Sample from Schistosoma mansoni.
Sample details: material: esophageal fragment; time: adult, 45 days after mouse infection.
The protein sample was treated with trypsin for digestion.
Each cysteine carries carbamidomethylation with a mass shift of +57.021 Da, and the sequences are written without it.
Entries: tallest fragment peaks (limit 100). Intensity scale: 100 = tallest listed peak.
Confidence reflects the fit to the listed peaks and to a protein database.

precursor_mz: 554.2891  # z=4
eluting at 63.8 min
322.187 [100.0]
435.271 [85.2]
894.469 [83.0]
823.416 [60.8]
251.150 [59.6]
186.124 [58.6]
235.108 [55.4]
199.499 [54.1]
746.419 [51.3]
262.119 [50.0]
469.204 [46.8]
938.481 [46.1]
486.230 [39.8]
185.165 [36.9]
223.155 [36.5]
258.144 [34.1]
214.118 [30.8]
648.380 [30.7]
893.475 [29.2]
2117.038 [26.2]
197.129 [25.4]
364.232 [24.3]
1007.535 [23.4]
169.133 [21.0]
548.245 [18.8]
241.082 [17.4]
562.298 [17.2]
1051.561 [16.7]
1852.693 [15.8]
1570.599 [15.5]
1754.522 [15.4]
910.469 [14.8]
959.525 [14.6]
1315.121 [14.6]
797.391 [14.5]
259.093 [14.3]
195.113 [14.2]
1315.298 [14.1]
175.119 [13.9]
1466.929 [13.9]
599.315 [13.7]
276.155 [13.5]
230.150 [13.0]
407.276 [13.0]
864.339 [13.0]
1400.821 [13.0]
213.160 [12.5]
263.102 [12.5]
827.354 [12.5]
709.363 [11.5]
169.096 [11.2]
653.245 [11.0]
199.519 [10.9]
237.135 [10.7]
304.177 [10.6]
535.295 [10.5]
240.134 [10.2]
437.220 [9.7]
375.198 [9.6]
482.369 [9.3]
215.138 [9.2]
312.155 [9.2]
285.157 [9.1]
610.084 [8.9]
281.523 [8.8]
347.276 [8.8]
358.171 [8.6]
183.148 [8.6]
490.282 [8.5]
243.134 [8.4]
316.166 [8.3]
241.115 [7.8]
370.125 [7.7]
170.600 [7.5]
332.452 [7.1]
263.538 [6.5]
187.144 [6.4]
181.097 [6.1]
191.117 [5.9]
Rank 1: KGGDQLQEAVHIYEELKEK
Estimated probability: 0.90
Molecular formula: C97H156N26O33
Precursor mass error: -2.5 ppm
Share of listed intensity explained: 20%
Protein's organism: Schistosoma mansoni
Precursor neutral mass: 2213.127 Da
Fragment assignments:
169.096 b2-NH3
186.124 b2
235.108 b5-NH3^2+
258.144 y2-H2O
276.155 y2
358.171 b4
469.204 b5-NH3
486.230 b5
599.315 b6
709.363 b7-H2O
938.481 y7
1051.561 y8